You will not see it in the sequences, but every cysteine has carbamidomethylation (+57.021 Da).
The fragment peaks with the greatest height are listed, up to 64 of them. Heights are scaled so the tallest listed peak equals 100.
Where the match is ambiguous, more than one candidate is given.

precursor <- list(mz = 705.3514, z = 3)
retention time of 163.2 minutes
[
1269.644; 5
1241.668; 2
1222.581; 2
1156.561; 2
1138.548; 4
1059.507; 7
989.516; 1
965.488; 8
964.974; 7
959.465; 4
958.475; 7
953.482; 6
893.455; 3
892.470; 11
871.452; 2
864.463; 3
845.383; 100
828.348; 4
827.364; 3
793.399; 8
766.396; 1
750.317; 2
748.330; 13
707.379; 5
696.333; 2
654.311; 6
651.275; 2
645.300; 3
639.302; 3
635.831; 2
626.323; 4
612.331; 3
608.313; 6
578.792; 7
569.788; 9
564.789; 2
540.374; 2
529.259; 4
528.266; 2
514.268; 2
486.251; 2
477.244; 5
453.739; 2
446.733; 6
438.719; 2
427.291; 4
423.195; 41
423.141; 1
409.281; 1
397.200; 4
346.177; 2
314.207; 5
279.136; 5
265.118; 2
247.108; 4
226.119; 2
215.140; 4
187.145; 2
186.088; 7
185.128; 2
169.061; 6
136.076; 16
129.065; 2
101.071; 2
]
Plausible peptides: {"GQPREPQVYTLPPSREEM": "90%"}
Mods: none
Error: +2.9 ppm
Explained intensity: 76%
Residues whose order the peaks leave open: G1-Q2, P3-Q7, S14-M18
Matched peaks:
Q immonium: 101.071
Y immonium: 136.076
b2-NH3: 169.061
b2: 186.088
internal TL-CO: 187.145
internal TL: 215.140
internal QP: 226.119
internal YT-H2O: 247.108
internal YT: 265.118
b7++: 397.200
y7++: 423.195
b8++: 446.733
b9++: 528.266
b10-H2O++: 569.788
b10++: 578.792
internal PREPQ: 608.313
b11-H2O++: 626.323
y5: 651.275
internal PPSREE: 696.333
y6: 748.330
b7: 793.399
y7-H2O: 827.364
y7-NH3: 828.348
y7: 845.383
b8: 892.470
y8: 958.475
y16++: 964.974
y9: 1059.507
b10-H2O: 1138.548
b10: 1156.561
y10: 1222.581
a11: 1241.668
b11: 1269.644

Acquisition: Organism(s): Homo sapiens. Conditions of this sample: material: colorectal tissue, microdissected cells (FFPE); clinical group: adenoma. The fragments were produced by HCD.